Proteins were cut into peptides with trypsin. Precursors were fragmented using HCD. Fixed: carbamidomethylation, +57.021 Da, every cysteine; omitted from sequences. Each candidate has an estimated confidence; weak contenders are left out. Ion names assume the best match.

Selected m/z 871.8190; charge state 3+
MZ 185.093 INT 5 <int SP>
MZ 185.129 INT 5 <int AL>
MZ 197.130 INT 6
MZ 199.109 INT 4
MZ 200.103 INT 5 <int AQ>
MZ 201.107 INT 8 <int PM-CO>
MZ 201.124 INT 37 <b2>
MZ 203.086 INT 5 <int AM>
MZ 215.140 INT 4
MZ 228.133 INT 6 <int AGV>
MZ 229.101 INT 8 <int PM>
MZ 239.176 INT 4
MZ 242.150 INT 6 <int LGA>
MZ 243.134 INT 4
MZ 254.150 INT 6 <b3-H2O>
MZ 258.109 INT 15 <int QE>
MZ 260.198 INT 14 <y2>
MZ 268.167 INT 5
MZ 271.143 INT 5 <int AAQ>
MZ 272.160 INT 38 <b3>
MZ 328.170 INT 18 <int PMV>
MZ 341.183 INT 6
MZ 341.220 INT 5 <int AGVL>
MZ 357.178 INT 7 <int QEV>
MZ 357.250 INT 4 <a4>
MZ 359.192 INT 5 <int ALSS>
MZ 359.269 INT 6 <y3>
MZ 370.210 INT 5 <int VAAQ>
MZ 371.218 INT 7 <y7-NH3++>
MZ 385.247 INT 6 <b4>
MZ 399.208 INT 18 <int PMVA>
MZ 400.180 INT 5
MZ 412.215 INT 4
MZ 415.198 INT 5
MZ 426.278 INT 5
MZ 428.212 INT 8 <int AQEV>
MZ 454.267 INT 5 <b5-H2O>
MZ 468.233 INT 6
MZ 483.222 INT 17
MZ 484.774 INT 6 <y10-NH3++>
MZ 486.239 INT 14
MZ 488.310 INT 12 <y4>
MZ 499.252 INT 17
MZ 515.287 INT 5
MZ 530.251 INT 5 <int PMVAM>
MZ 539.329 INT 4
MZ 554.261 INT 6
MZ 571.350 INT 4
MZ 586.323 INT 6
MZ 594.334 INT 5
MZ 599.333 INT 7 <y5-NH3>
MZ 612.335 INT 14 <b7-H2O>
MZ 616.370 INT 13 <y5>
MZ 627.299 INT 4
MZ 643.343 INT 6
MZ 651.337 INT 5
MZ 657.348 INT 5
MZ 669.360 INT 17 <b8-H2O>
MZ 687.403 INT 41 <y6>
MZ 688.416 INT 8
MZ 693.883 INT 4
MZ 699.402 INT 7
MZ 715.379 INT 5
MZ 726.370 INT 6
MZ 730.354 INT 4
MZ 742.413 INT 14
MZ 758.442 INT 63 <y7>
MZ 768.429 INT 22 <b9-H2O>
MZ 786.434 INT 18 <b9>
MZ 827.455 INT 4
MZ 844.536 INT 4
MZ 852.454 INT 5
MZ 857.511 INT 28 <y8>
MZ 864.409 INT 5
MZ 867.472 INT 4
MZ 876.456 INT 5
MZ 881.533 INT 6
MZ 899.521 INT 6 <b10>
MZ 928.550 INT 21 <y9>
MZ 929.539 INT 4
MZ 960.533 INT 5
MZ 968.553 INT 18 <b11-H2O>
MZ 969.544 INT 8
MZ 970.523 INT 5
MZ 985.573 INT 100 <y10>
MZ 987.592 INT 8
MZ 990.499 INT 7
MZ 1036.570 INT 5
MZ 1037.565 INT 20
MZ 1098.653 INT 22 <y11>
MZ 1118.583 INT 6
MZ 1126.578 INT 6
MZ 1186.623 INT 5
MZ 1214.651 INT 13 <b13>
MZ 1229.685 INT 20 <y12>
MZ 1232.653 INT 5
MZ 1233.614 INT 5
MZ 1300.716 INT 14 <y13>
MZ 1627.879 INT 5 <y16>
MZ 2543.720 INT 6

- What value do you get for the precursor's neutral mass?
  The neutral mass is 2612.435 Da, from (m/z − 1.00728) × 3.

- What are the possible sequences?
  TVALSSAGVLSPMVAMLGAVAAQEVLK (high)

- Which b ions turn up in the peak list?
  b2, b3, b4, b9, b10 and b13.

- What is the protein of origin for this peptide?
  Ubiquitin-like modifier-activating enzyme 7 (UBA7, P41226), residues 348 to 374.

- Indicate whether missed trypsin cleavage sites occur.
  It has none.